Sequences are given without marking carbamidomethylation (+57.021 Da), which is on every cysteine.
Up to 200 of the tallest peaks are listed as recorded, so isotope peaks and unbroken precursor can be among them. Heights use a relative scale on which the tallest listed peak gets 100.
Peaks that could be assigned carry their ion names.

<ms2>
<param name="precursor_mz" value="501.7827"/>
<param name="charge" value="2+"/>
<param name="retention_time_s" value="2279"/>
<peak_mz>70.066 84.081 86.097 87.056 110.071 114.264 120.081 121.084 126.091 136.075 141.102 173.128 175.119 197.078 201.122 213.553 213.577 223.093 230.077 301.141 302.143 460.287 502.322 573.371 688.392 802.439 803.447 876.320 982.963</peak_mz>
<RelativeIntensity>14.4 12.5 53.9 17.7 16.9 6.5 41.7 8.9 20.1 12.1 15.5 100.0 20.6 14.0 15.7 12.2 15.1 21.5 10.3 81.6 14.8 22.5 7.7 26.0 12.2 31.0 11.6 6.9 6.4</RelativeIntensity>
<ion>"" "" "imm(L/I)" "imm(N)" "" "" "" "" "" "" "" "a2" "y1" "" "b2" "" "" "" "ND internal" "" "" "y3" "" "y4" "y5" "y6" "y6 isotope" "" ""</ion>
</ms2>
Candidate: SLNDITK(prop)R
Posterior probability: 0.90
Runners-up: none found
Theoretical neutral mass: 1001.5506 Da
Intensity explained: 49%
Backbone bonds with an ion: 5 of 7
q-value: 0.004
Protein: ATP synthase peripheral stalk subunit OSCP, mitochondrial (Atp5po, Q9DB20)
Residues: 91-98
Taxon: Mus musculus
Neutral mass: 1001.551 Da

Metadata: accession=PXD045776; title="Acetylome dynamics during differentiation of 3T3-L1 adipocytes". The sample was taken from Mus musculus. The sample: strain: 3T3-L1; material: differentiating adipocyte cells; extract: acetyl-lysine peptide immunoaffinity enrichment. Digest: trypsin. MS used: Q Exactive HF.